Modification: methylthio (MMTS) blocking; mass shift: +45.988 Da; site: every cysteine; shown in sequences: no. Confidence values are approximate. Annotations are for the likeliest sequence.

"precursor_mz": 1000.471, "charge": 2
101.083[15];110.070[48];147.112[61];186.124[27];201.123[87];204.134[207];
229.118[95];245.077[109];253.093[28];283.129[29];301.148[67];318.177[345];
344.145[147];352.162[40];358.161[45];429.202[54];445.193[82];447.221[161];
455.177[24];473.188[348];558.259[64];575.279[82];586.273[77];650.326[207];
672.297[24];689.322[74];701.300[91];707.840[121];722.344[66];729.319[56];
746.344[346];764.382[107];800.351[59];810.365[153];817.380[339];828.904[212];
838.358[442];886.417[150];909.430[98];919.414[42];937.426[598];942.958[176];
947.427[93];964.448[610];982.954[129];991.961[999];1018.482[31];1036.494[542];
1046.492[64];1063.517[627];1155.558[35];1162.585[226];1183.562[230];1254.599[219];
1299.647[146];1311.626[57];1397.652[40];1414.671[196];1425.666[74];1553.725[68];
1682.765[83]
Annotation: 147.112 -> y_1 | 204.134 -> y_2 | 318.177 -> y_3 | 447.221 -> y_4 | 575.279 -> y_5 | 689.322 -> y_6 | 746.344 -> y_7 | 817.380 -> y_8 | 964.448 -> y_9 | 1063.517 -> y_10 | 1162.585 -> y_11 | 1299.647 -> y_12 | 650.326 -> y_12(2+) | 1414.671 -> y_13 | 707.840 -> y_13(2+) | 764.382 -> y_14(2+) | 828.904 -> y_15(2+) | 886.417 -> y_16(2+) | 942.958 -> y_17(2+) | 229.118 -> b_2 | 344.145 -> b_3 | 473.188 -> b_4 | 586.273 -> b_5 | 701.300 -> b_6 | 838.358 -> b_7 | 937.426 -> b_8 | 1036.494 -> b_9 | 1183.562 -> b_10 | 1254.599 -> b_11 | 1311.626 -> b_12 | 1425.666 -> b_13 | 1553.725 -> b_14 | 1682.765 -> b_15 | 186.124 -> y_2-H2O | 301.148 -> y_3-NH3 | 672.297 -> y_6-NH3 | 729.319 -> y_7-NH3 | 800.351 -> y_8-NH3 | 947.427 -> y_9-NH3 | 1046.492 -> y_10-NH3 | 1397.652 -> y_13-NH3 | 455.177 -> b_4-H2O | 919.414 -> b_8-H2O | 1018.482 -> b_9-H2O | 201.123 -> a_2 | 445.193 -> a_4 | 810.365 -> a_7 | 909.430 -> a_8 | 991.961 -> p-NH3(2+) | 245.077 -> int. DE | 253.093 -> int. DH | 352.162 -> int. DHV | 358.161 -> int. LDE | 110.070 -> imm H
Proposed sequence: DLDEIDHVVFAGNQENGK
Certainty: 99%
Formula: C85H130N24O32
Monoisotopic mass: 1998.9283 Da
Matched intensity: 96%
Taxon: Heligmosomoides polygyrus
Observed mass: 1998.927 Da

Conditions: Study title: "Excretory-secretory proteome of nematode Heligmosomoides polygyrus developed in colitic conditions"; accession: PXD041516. Source species: Heligmosomoides polygyrus bakeri. Experimental condition: material: excretory-secretory products; time: L4 stage (6 days post infection). Digested with trypsin. Instrument for these spectra: LTQ Orbitrap Elite.